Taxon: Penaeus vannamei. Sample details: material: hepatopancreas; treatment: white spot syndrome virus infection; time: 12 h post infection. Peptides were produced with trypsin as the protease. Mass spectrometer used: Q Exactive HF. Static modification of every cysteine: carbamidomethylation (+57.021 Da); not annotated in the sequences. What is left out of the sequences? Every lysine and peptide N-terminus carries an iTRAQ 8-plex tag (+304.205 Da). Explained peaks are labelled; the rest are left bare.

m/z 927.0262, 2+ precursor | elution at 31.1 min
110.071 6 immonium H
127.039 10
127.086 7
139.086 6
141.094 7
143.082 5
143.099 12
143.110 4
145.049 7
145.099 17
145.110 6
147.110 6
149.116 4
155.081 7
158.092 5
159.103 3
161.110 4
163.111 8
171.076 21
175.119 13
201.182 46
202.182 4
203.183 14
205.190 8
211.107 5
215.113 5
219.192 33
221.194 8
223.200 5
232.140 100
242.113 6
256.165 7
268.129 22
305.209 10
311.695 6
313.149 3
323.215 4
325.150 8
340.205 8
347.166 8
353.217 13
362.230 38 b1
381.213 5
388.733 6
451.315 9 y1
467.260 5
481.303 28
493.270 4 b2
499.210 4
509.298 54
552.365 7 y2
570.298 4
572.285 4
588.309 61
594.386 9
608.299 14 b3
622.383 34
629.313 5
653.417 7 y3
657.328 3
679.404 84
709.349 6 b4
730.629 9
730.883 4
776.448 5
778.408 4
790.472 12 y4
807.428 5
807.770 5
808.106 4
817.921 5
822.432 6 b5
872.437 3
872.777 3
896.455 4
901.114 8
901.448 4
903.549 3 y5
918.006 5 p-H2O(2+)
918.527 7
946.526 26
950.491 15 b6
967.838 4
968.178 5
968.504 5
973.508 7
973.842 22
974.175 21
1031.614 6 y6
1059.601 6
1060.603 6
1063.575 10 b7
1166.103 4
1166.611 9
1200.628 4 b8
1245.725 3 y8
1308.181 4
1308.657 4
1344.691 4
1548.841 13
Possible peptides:
1. GMDTIQIHTTK, probability 0.90
PTMs: only the fixed ones
Calculated monoisotopic mass: 1852.0338 Da
Error: +2.2 ppm
Matched intensity: 14%
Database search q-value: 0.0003
Residues whose order the peaks leave open: none